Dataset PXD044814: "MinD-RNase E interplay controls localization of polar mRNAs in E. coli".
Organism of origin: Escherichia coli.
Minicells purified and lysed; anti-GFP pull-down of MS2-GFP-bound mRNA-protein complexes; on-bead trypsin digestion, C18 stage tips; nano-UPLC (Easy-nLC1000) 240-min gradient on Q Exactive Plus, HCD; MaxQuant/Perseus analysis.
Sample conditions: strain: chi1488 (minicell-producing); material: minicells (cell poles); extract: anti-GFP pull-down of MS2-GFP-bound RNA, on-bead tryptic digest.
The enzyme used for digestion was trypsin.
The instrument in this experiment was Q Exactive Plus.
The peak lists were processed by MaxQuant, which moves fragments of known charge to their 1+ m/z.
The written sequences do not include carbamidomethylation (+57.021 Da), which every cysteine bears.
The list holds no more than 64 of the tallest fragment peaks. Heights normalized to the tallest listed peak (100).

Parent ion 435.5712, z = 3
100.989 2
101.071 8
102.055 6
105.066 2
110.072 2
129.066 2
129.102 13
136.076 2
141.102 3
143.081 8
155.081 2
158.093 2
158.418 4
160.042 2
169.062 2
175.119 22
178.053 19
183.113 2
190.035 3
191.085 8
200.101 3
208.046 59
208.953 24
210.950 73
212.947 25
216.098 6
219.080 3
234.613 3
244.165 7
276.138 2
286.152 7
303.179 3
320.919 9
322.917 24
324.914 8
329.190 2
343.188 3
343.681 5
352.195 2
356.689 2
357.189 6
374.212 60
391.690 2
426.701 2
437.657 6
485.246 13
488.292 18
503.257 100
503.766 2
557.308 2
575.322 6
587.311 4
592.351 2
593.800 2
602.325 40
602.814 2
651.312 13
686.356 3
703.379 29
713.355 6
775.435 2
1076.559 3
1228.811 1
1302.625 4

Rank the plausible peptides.
M[Oxidation]KVISQVEAQR
Certainty: very strong, 99%

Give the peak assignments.
101.071 is Imm-Q; 102.055 is Imm-E; 158.093 is y1-NH3; 175.119 is y1; 200.101 is internal-AQ; 216.098 is internal-SQ; 276.138 is b2; 286.152 is y2-NH3; 303.179 is y2; 343.188 is b6-H2O(2+); 343.681 is b6-NH3(2+); 352.195 is b6(2+); 356.689 is y6-H2O(2+); 357.189 is b3-H2O; 374.212 is y3; 485.246 is y4-H2O; 488.292 is b4; 503.257 is y4; 557.308 is b5-H2O; 575.322 is b5; 602.325 is y5; 686.356 is b6-NH3; 703.379 is b6; 713.355 is y6-NH3

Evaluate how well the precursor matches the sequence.
The computed m/z is 435.5712; the error is therefore 0.0 ppm.

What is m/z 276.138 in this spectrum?
m/z 276.138 is b2: the first 2 residues (MK), charge 1+.

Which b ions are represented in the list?
b2, b4, b5 and b6.

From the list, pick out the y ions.
y1, y2, y3, y4 and y5.